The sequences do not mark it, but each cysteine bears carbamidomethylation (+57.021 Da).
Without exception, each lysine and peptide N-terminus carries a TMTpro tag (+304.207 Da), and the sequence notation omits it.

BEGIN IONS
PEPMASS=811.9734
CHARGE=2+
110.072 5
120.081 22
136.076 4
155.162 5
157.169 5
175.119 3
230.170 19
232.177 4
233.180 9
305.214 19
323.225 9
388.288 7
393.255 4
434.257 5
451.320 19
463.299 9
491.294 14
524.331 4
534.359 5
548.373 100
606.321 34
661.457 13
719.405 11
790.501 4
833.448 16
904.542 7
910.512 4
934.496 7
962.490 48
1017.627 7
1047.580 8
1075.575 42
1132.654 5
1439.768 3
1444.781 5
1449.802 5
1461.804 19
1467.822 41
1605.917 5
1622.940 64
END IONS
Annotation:
305.214 → tag ion
451.320 → y1
463.299 → a1
491.294 → b1
548.373 → y2
606.321 → b2
661.457 → y3
719.405 → b3
790.501 → y4
833.448 → b4
904.542 → y5
934.496 → a5
962.490 → b5
1017.627 → y6
1047.580 → a6
1075.575 → b6
1132.654 → y7
1622.940 → precursor
Sequence: WDLNELPK, probability 0.99
Mods: only the fixed ones
Formula: C63[13C]14H121N13[15N]4O20
Precursor error: -0.1 ppm
Bond coverage: 7 of 7
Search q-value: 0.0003
Protein match: RNA helicase (DDX17, A0A9F2RA82)
Location: 37-44
Organism: Python bivittatus
Observed mass: 1621.932 Da
Stretches of unproven order: none

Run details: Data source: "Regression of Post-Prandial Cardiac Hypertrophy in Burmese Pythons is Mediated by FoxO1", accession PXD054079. The sample originates from Python bivittatus. Sample conditions: material: heart ventricle tissue; mixed: pooled feeding timepoints (TMT multiplex). Enzyme: trypsin. Instrument = Q Exactive HF-X. Note that fragments of known charge are reported as if singly charged.